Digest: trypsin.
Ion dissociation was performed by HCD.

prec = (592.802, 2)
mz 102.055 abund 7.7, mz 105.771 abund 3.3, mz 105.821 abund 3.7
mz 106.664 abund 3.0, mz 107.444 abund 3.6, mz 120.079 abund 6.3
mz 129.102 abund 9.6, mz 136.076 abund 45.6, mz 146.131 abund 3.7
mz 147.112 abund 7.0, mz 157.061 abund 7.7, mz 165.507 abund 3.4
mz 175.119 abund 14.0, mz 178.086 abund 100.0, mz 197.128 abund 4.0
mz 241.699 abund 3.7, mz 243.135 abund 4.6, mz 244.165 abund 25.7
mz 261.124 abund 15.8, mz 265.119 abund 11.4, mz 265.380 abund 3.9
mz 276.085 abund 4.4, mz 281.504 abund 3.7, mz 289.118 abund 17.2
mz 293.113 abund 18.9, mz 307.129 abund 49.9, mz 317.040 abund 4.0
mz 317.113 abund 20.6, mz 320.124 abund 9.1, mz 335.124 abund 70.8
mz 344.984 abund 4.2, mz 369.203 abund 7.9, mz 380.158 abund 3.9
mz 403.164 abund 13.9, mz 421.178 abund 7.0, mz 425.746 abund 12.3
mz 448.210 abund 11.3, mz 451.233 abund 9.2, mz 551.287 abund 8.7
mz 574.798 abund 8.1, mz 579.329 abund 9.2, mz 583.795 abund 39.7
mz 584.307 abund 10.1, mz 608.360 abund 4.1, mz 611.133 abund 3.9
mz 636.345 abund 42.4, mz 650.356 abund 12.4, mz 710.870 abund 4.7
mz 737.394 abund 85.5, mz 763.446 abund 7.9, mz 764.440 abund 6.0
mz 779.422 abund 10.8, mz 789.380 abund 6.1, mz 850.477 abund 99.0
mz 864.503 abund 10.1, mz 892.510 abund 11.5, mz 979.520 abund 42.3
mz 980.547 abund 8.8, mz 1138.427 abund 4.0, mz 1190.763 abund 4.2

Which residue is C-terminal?
R, that is, arginine.

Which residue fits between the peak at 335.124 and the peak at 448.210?
The match is leucine or isoleucine (L/I): gap 113.086, residue mass 113.084.

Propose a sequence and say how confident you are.
[Acetyl]-YELTGKFER (0.99)

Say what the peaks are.
102.055 (E immonium), 120.079 (F immonium), 136.076 (Y immonium), 175.119 (y1), 178.086 (a1), 243.135 (int EL), 307.129 (a2), 317.113 (b2-H2O), 335.124 (b2), 369.203 (y6^2), 425.746 (y7^2), 448.210 (b3), 451.233 (y3), 579.329 (y4), 583.795 (prec-H2O^2), 636.345 (y5), 737.394 (y6), 850.477 (y7), 979.520 (y8)

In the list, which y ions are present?
y1, y3, y4, y5, y6, y7 and y8.

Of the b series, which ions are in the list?
b2 and b3.

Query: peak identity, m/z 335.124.
The annotation at m/z 335.124 is b2, which stands for the first 2 residues (YE), charge 1+.

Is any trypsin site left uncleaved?
1, located after K6.